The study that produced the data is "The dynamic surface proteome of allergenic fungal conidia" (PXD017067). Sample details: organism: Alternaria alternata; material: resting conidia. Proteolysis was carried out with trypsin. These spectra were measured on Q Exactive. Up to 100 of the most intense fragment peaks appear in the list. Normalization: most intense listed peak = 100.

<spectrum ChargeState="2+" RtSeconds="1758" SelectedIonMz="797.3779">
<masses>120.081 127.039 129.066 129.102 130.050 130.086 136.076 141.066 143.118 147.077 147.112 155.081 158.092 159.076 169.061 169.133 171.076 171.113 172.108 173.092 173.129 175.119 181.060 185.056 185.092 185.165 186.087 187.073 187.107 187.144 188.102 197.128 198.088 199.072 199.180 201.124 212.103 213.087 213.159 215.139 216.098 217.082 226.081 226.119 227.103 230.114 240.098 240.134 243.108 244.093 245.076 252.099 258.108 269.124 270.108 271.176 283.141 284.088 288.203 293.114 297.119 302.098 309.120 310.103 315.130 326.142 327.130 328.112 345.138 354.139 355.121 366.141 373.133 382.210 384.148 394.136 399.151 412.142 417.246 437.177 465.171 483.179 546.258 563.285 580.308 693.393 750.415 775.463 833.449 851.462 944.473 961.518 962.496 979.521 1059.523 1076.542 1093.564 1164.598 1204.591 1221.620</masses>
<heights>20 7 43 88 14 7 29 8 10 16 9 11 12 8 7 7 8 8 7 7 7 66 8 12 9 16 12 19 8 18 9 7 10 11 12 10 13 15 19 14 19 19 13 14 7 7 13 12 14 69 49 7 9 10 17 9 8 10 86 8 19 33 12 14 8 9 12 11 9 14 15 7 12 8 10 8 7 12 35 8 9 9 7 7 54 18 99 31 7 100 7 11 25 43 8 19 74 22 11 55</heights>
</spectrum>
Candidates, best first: {"GADEGANQTGLYELR": "near certain"}
Mass error: -1.1 ppm | Explained intensity: 64% | Backbone bonds with an ion: 13 of 14 | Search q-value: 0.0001 | Protein match: Ubiquitin carboxyl-terminal hydrolase (AA0117_g7611, A0A177E010) | Location: 481-495 | Peptide ends: one end was not made by the enzyme | Residues whose order the peaks leave open: G1-A2
Peak labels:
* 129.066 = b2
* 136.076 = immonium Y
* 141.066 = int(TG-H2O)
* 143.118 = int(GL-CO)
* 158.092 = y1-NH3
* 159.076 = int(TG)
* 171.113 = int(GL)
* 175.119 = y1
* 186.087 = int(AN)
* 187.073 = int(AD)
* 212.103 = int(QT-H2O)
* 216.098 = a3
* 217.082 = int(DE-CO)
* 226.081 = b3-H2O
* 230.114 = int(QT)
* 240.098 = int(EGA-H2O)
* 243.108 = int(NQ)
* 244.093 = b3
* 245.076 = int(DE)
* 258.108 = int(EGA)
* 271.176 = y2-NH3
* 284.088 = int(DEG-H2O)
* 288.203 = y2
* 293.114 = int(YE)
* 302.098 = int(DEG)
* 345.138 = a4
* 355.121 = b4-H2O
* 373.133 = b4
* 412.142 = b5-H2O
* 417.246 = y3
* 483.179 = b6-H2O
* 563.285 = y4-NH3
* 580.308 = y4
* 693.393 = y5
* 750.415 = y6
* 833.449 = y7-H2O
* 851.462 = y7
* 961.518 = y8-H2O
* 962.496 = y8-NH3
* 979.521 = y8
* 1076.542 = y9-NH3
* 1093.564 = y9
* 1164.598 = y10
* 1204.591 = y11-NH3
* 1221.620 = y11